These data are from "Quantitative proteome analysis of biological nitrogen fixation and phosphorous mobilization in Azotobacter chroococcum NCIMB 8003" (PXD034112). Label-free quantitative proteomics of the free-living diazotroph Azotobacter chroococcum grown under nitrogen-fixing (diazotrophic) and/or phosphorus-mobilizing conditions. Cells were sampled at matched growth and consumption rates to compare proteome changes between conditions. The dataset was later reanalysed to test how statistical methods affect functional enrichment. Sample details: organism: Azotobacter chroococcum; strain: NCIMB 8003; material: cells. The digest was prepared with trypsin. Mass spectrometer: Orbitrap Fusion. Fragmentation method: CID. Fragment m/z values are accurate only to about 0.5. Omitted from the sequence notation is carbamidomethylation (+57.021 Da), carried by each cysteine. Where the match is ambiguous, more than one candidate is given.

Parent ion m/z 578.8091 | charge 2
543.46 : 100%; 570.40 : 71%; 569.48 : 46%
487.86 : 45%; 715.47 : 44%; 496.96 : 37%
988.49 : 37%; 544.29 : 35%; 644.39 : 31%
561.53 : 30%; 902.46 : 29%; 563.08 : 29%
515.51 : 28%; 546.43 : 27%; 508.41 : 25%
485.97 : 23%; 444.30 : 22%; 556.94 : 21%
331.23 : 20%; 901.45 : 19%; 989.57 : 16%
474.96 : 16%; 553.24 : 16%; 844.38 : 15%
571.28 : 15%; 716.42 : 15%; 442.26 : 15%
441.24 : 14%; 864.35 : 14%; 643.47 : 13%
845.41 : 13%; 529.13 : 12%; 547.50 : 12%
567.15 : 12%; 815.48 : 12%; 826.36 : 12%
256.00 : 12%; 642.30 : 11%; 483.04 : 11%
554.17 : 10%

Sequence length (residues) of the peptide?
It has 12 residues.

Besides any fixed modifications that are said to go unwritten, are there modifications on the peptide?
No modifications to list.

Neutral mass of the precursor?
By the relation M = (m/z − 1.00728) × 2, M is 1155.604 Da.

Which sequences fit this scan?
- APSGEAEALGVR (0.99)

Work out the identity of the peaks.
331.23 -> y3 +GVR; 444.30 -> y4 +L; 644.39 -> y6 +EA; 715.47 -> y7 +A; 844.38 -> y8 +E; 901.45 -> y9 +G; 988.49 -> y10 +S; 543.46 -> y11^2 +P; 256.00 -> b3 +APS; 442.26 -> b5 +GE; 642.30 -> b7 +AE; 826.36 -> b9 +AL; 569.48 -> p-H2O^2; 716.42 -> y7 isotope; 989.57 -> y10 isotope

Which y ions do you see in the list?
y3, y4, y6, y7, y8, y9, y10 and y11.

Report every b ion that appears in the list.
b3, b5, b7 and b9.